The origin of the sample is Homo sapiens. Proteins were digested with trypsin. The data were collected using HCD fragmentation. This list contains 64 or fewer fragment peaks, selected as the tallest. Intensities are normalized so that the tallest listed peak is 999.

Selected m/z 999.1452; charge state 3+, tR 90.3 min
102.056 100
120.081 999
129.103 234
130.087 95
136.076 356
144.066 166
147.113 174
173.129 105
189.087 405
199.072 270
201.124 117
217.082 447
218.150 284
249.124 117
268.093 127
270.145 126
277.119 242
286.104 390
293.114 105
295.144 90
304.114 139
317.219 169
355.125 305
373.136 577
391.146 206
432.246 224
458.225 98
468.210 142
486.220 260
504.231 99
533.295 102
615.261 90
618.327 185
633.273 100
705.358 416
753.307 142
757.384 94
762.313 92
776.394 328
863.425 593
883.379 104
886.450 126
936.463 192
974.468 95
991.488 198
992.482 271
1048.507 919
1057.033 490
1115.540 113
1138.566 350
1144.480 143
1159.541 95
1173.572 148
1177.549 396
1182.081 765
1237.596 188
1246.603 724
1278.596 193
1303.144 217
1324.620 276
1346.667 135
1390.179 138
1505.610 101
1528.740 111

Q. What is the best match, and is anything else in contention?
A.
* DTSSLESYLQTELHLYTEQSHKEEK - confident, 99%

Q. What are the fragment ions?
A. y19++ = 1182.081, y20++ = 1246.603, b4-H2O+ = 373.136, y17++ = 1057.033, b2+ = 217.082, a2+ = 189.087, b3-H2O+ = 286.104, imm. Y = 136.076, y18++ = 1138.566, b2-H2O+ = 199.072, b5-H2O+ = 486.220, y1-H2O+ = 129.103, y21++ = 1303.144, b4+ = 391.146, y10+ = 1278.596, y15++ = 936.463, y20-H2O++ = 1237.596, y1+ = 147.113, y19-NH3++ = 1173.572, b3+ = 304.114, y23++ = 1390.179, y22++ = 1346.667, internal SL = 201.124, y9+ = 1115.540, y12+ = 1528.740, internal SL-CO = 173.129, y4+ = 533.295, b6+ = 633.273, imm. E = 102.056, b5+ = 504.231, y1-NH3+ = 130.087, y6+ = 757.384, b6-H2O+ = 615.261
Probable co-eluting peptide: TSDSYGFKEEYESFFEGQSASWDVAK, 3+, precursor 998.77. Ions: y2+ = 218.150, y3+ = 317.219, y4+ = 432.246, y5+ = 618.327, y6+ = 705.358, y7+ = 776.394, y8+ = 863.425, y9+ = 991.488, y10+ = 1048.507, b10+ = 1144.480, y11+ = 1177.549, y12+ = 1324.620